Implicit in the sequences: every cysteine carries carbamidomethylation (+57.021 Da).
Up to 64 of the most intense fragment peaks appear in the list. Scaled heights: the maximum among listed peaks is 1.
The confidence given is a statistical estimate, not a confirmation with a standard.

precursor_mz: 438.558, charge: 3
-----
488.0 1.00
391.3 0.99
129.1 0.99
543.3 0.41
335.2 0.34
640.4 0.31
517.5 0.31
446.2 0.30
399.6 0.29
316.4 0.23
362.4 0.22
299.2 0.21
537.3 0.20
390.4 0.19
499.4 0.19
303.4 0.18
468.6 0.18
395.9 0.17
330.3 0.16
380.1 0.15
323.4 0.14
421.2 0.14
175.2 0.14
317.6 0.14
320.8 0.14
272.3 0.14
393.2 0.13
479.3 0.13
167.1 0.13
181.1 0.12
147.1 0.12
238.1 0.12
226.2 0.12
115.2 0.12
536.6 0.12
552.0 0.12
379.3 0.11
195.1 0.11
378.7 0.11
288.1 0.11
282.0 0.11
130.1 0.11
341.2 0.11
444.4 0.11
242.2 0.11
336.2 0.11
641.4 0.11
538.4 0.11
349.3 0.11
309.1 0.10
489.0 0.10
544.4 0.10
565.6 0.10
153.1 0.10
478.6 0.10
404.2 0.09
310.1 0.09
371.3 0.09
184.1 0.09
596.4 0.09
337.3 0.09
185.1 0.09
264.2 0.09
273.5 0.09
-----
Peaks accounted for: 175.2 = y1 +R, 349.3 = y3 +SS, 446.2 = y4 +P, 543.3 = y5 +P, 640.4 = y6 +P, 320.8 = y6 2+, 242.2 = b2 +LK, 488.0 = y10-H3PO4 2+ or y9 2+, 544.4 = y5 isotope, 641.4 = y6 isotope
Top candidate: LKPPGT[Phospho]PPPSSR
Est. probability: 99%
Alternative assignments: none
Mods: phosphorylation on T6 | Calculated monoisotopic mass: 1312.6541 Da | Share of listed intensity explained: 23% | Backbone bonds with an ion: 6 of 11 | Measured neutral mass: 1312.652 Da | Residues the ladder does not order: L1-K2, P3-T6

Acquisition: Sample origin: Homo sapiens. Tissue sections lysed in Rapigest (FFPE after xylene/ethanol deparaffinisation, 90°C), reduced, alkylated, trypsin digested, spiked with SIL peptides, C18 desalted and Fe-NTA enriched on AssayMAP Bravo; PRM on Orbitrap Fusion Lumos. Sample details: material: fresh frozen brain tissue; clinical group: normal brain. Measurements were performed with Orbitrap Fusion Lumos as the instrument. The fragment scans are low resolution (about ±0.5 m/z).